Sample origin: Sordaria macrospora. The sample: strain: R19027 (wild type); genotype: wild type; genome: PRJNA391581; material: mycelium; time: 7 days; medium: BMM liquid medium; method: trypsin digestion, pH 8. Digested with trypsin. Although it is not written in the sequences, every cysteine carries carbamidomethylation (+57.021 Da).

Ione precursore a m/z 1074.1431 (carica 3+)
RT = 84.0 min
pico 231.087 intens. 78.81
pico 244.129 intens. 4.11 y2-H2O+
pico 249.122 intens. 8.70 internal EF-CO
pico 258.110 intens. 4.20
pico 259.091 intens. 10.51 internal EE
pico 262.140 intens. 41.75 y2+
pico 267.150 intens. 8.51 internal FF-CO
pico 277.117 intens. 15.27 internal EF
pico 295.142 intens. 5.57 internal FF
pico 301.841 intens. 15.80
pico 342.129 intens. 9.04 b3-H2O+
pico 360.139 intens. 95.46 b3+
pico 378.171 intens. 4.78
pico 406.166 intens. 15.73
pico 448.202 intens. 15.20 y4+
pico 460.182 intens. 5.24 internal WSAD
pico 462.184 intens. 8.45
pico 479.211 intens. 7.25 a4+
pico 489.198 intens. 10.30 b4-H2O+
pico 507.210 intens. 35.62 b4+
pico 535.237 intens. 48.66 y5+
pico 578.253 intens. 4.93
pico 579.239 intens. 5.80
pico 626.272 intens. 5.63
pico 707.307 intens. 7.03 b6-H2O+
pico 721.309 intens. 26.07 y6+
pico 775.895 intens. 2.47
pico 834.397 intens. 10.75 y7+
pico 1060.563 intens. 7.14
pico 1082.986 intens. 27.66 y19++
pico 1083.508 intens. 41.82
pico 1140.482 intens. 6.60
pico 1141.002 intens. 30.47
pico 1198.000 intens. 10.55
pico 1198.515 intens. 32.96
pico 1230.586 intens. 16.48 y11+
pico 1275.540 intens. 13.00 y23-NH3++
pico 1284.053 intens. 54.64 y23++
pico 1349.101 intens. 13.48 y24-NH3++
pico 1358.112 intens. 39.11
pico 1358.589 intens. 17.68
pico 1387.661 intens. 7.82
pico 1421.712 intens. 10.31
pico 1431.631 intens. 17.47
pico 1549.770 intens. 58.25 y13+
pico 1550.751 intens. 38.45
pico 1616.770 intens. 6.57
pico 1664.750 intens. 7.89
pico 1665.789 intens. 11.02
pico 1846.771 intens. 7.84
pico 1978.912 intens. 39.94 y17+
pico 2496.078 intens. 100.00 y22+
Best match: TEEFFATDDGEGAWDYRPEGILWSADDK
Certainty: strong
PTMs: none | Elemental formula: C144H198N34O51 | Precursor error: +4.0 ppm | Bond coverage: 13 of 27 | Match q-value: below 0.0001 | Protein: Dipeptidyl-peptidase V (SMACR_04565, A0A8S9A5Q7)